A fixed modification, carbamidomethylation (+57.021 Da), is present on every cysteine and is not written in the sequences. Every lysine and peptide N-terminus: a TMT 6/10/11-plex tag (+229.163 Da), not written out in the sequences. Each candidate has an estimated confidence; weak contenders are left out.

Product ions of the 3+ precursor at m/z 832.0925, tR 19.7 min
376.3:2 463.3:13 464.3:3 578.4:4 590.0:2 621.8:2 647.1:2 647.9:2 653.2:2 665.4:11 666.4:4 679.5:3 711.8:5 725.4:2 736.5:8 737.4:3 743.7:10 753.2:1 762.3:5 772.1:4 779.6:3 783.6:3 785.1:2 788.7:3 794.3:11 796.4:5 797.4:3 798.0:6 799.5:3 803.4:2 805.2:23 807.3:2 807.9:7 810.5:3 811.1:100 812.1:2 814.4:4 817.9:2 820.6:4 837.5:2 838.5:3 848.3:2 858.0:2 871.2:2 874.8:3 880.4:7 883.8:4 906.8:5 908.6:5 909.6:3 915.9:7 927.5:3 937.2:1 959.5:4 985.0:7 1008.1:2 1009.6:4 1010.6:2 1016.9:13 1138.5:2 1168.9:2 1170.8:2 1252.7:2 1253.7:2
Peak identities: y2 = 463.3, y3 = 578.4, y4 = 665.4, y5 = 736.5, y7 = 908.6, y8 = 1009.6, b11 2+ = 743.7, b12 2+ = 794.3, b17 2+ = 1016.9, y2 isotope = 464.3, y4 isotope = 666.4, y5 isotope = 737.4, y7 isotope = 909.6, y8 isotope = 1010.6
Possible identities:
#1 M(+15.99)RPNSNTPVNETATASDSK (0.99)
Matched intensity: 26%; From protein: Zinc finger protein 609 (ZNF609, O15014)

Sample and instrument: This sample is of Homo sapiens origin. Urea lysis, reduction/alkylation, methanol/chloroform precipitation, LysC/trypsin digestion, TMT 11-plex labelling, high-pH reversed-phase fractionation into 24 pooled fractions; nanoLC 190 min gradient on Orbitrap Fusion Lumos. Experimental condition: run type: fraction series; strain: Jurkat; material: cells; health: T-cell acute lymphoblastic leukemia cell line; time: 4 hours; tmt channels: vehicle (DMSO) x3, ALV1 1 µM, ALV2 1 µM; fraction: 14. For digestion, trypsin was used. For these measurements the instrument was Orbitrap Fusion Lumos and fragmentation was done by CID. Low-resolution MS/MS; allow 0.5 m/z on fragment masses.